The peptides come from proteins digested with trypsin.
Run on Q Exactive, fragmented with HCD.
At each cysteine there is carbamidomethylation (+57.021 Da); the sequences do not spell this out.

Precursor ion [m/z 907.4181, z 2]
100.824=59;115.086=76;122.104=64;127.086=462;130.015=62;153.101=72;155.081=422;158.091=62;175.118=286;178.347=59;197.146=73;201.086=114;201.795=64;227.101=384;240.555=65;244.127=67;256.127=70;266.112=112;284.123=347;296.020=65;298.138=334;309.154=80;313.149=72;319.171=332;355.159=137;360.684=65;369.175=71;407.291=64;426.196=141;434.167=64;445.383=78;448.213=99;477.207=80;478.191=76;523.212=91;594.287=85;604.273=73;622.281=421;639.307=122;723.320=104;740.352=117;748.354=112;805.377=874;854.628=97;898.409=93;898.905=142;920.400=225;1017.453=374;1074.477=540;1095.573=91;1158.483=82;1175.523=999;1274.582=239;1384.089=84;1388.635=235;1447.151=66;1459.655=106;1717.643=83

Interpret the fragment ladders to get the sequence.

Neutral mass 1812.822 Da (precursor m/z 907.4181, 2+).

The y ions, taken from the C-terminus, build up from water plus a proton (19.018):
y1 175.118: +156.100 = R
y3 319.171: +144.053 = a mass that would fit G + S
y4 448.213: +129.042 = E
y(n) 748.354: +300.141 = a mass that would fit H + Y, or N + W
y(n) 805.377: +57.023 = G
y(n) 920.400: +115.023 = maybe D
y(n) 1017.453: +97.053 = P
y(n) 1074.477: +57.024 = G
y(n) 1175.523: +101.046 = T
y(n) 1274.582: +99.059 = V
y(n) 1388.635: +114.053 = N
Subtracting the last y ion from MH+: 425.19 = a gap of unknown composition

b ladder as read from the N-terminus, with a proton (1.007) as the base:
b2 155.081: +154.074 = a mass that would fit G + P
b3 284.123: +129.042 = E
b4 355.159: +71.036 = A
b5 426.196: +71.037 = A
b7 639.307: +213.111 = a mass that would fit G + R, or N + V
b8 740.352: +101.045 = T

Reading, N- to C-terminus: [gap 154.074]EAANVTGP[gap 115.023]G[gap 300.141]E[gap 144.053]R (unresolved stretches are given as masses).

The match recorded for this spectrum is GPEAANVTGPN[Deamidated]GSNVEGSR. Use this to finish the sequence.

154.074 Da is GP, whose residues add up to 154.074.
115.023 Da is N[Deamidated], whose residues add up to 115.027.
300.141 Da is SNV, whose residues add up to 300.143.
144.053 Da is GS, whose residues add up to 144.053.
Total: 1812.824 Da calculated, 1812.822 Da from the precursor.

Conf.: almost certain, 99%
Identified fragments: 127.086 = a2 | 155.081 = b2 | 158.091 = y1-NH3 | 175.118 = y1 | 201.086 = internal-EA | 227.101 = internal-PE | 256.127 = a3 | 266.112 = b3-H2O | 284.123 = b3 | 298.138 = internal-PEA | 319.171 = y3 | 355.159 = b4 | 369.175 = internal-PEAA | 426.196 = b5 | 448.213 = y4 | 523.212 = b6-NH3 | 622.281 = b7-NH3 | 639.307 = b7 | 723.320 = b8-NH3 | 740.352 = b8 | 748.354 = y7 | 805.377 = y8 | 898.409 = precursor-H2O^2+ | 898.905 = precursor-NH3^2+ | 920.400 = y9 | 1017.453 = y10 | 1074.477 = y11 | 1175.523 = y12 | 1274.582 = y13 | 1388.635 = y14